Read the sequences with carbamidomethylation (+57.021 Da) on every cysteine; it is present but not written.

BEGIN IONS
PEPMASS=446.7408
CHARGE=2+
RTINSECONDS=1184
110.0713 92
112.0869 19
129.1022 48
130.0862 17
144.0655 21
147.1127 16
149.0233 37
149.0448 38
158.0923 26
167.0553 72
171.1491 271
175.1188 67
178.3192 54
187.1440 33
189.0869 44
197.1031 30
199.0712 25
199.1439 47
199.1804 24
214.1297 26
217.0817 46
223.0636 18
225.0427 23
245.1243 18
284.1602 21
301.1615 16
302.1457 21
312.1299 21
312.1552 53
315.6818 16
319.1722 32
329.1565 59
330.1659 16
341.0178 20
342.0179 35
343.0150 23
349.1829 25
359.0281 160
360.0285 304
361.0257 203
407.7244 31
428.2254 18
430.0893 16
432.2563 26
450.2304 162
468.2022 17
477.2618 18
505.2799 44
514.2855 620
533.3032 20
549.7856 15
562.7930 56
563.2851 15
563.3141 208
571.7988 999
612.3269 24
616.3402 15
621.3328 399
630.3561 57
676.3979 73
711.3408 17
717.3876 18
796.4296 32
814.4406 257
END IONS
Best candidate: DTIITSSR
Probability: 0.90
Other candidates: none close
Mods: none
Chemical formula: C36H65N11O15
Share of listed intensity explained: 15%
Bonds covered: 5 of 7
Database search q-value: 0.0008
Order not shown by the fragments: D1-T2
Fragment matches:
| m/z | ion |
|---|---|
| 112.0869 | imm(R-NH3) |
| 158.0923 | y1-NH3 |
| 175.1188 | y1 |
| 189.0869 | a2 |
| 199.0712 | b2-H2O |
| 217.0817 | b2 |
| 245.1243 | y2-NH3 |
| 312.1552 | b3-H2O |
| 330.1659 | b3 |
| 349.1829 | y3 |
| 450.2304 | y4 |
| 563.3141 | y5 |
| 676.3979 | y6 |
Probable second peptide in the scan: VVDGRPSPTLGSR/3 at m/z 447.58, with b2 199.1439, y3 319.1722, y4 432.2563, y5 533.3032, y6 630.3561, y7 717.3876, y8 814.4406

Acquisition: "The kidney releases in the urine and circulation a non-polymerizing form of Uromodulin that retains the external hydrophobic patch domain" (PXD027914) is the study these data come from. Sample conditions: organism: Homo sapiens; method: Orbitrap Fusion Lumos, trypsin digest, EThcD. Digestion enzyme: trypsin. Fragmentation method: HCD.